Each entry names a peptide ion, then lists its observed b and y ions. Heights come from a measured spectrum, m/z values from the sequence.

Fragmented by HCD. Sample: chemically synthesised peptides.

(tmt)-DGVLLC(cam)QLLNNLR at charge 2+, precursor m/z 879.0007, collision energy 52
175.119; 440 "y1"
288.203; 90 "y2"
345.197; 580 "b1"
402.219; 650 "b2"
501.287; 1000 "b3"
516.289; 50 "y4"
614.371; 900 "b4"
629.373; 30 "y5"
727.455; 330 "b5"
742.457; 20 "y6"
887.486; 80 "b6"
1015.544; 50 "b7"
1030.546; 10 "y8"

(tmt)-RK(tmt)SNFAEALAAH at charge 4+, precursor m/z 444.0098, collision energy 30
156.077; 1000 "y1"
227.114; 158 "y2"
298.151; 79 "y3"
315.540; 53 "b4³⁺"
364.562; 53 "b5³⁺"
388.241; 105 "b6³⁺"
411.235; 53 "y4"
431.256; 316 "b7³⁺"
454.935; 684 "b8³⁺"
482.272; 79 "y5"
492.629; 447 "b9³⁺"
516.308; 368 "b10³⁺"
539.987; 158 "b11³⁺"
546.340; 53 "b5²⁺"
581.858; 53 "b6²⁺"
611.315; 53 "y6"
646.380; 263 "b7²⁺"
681.898; 790 "b8²⁺"
738.440; 500 "b9²⁺"
773.959; 316 "b10²⁺"

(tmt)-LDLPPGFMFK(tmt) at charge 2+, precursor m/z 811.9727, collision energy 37
343.254; 110 "b1"
376.276; 140 "y1"
458.281; 1000 "b2"
478.267; 40 "y6²⁺"
523.344; 120 "y2"
526.794; 180 "y7²⁺"
571.365; 320 "b3"
654.385; 90 "y3"
668.418; 90 "b4"
801.453; 40 "y4"
822.492; 20 "b6"
858.474; 90 "y5"
955.527; 240 "y6"
969.561; 30 "b7"
1052.580; 520 "y7"
1100.601; 20 "b8"
1165.664; 100 "y8"
1247.670; 10 "b9"
1280.691; 30 "y9"

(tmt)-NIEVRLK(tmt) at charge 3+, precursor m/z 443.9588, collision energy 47
323.234; 20 "y3²⁺"
344.213; 1000 "b1"
372.768; 150 "y4²⁺"
376.276; 400 "y1"
421.258; 30 "b5²⁺"
437.290; 10 "y5²⁺"
457.297; 370 "b2"
489.360; 230 "y2"
586.340; 280 "b3"
685.408; 50 "b4"

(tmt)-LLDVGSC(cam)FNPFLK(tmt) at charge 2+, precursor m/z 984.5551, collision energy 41
343.254; 530 "b1"
376.276; 430 "y1"
456.338; 220 "b2"
489.360; 230 "y2"
571.365; 1000 "b3"
636.428; 50 "y3"
670.434; 140 "b4"
727.455; 120 "b5"
733.481; 360 "y4"
814.487; 90 "b6"
847.524; 40 "y5"
974.518; 90 "b7"
994.592; 10 "y6"
1121.586; 30 "b8"
1235.629; 80 "b9"
1298.677; 10 "y9"

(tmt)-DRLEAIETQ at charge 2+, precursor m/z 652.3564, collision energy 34
147.076; 540 "y1"
248.124; 430 "y2"
345.197; 110 "b1"
372.216; 320 "b4²⁺"
377.167; 20 "y3"
407.735; 300 "b5²⁺"
464.277; 280 "b6²⁺"
501.298; 50 "b2"
528.798; 1000 "b7²⁺"
579.322; 370 "b8²⁺"
614.382; 20 "b3"
743.425; 120 "b4"
814.462; 170 "b5"
927.546; 150 "b6"
959.516; 60 "y8"
1056.589; 270 "b7"
1157.636; 60 "b8"

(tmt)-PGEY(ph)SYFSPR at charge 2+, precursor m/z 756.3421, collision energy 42
175.119; 640 "y1"
272.172; 1000 "y2"
327.223; 30 "b1"
359.204; 380 "y3"
384.244; 200 "b2"
506.272; 210 "y4"
513.287; 450 "b3"
669.336; 110 "y5"
843.349; 280 "b5"
999.397; 80 "y7"
1006.412; 220 "b6"
1153.480; 50 "b7"
1185.461; 100 "y9"
1240.512; 40 "b8"

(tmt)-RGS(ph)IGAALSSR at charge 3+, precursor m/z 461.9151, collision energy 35
175.119; 350 "y1"
193.639; 80 "b1²⁺"
222.150; 180 "b2²⁺"
231.637; 30 "y4²⁺"
262.151; 60 "y2"
267.156; 20 "y5²⁺"
305.649; 220 "b3²⁺"
349.183; 300 "y3"
390.702; 190 "b5²⁺"
426.221; 200 "b6²⁺"
462.267; 1000 "y4"
518.281; 30 "b8²⁺"
533.304; 280 "y5"
604.341; 140 "y6"
661.363; 250 "y7"
774.447; 90 "y8"

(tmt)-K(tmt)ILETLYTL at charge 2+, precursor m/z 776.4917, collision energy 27
233.150; 120 "y2"
396.213; 50 "y3"
471.823; 80 "b4²⁺"
522.347; 160 "b5²⁺"
578.889; 670 "b6²⁺"
587.428; 20 "b1"
660.421; 1000 "b7²⁺"
700.512; 10 "b2"
710.944; 730 "b8²⁺"
813.596; 10 "b3"
942.639; 20 "b4"
1043.687; 20 "b5"
1156.771; 50 "b6"
1319.834; 40 "b7"